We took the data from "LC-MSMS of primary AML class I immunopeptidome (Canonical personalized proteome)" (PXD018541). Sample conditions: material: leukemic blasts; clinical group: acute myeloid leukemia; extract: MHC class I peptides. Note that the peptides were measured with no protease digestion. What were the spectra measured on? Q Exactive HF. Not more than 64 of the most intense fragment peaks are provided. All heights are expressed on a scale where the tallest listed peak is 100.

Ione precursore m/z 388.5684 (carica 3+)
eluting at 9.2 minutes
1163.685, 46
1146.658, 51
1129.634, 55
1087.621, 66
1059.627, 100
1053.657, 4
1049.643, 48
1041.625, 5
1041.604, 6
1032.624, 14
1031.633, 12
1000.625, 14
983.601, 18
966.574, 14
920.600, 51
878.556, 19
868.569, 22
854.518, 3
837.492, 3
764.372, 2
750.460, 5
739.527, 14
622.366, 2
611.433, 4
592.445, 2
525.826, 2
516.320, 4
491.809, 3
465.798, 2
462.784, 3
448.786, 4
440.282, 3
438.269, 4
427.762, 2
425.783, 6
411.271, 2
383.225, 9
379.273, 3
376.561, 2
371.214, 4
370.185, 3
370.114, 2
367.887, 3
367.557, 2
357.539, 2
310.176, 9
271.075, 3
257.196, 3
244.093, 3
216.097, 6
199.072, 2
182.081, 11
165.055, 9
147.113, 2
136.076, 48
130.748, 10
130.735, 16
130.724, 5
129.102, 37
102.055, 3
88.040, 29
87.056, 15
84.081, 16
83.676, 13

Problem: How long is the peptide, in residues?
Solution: 9 residues in total.

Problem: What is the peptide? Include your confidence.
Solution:
1) NEVRKVKKY, probability 99%

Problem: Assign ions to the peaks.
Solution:
84.08,Imm-K-NH3
87.06,a(1)
102.06,Imm-E
136.08,Imm-Y
182.08,y(1)
216.10,a(2)
244.09,b(2)
310.18,y(2)
411.27,y(6)^2
427.76,b(7)^2
438.27,y(3)
491.81,b(8)^2
516.32,y(8)-H2O^2
837.49,b(7)-NH3
854.52,b(7)
920.60,y(7)
1031.63,y(8)-H2O
1032.62,y(8)-NH3
1049.64,y(8)
1163.69,precursor

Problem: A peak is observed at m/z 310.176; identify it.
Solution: The ion observed at m/z 310.176 is y(2). It represents the last 2 residues (KY), charge 1+.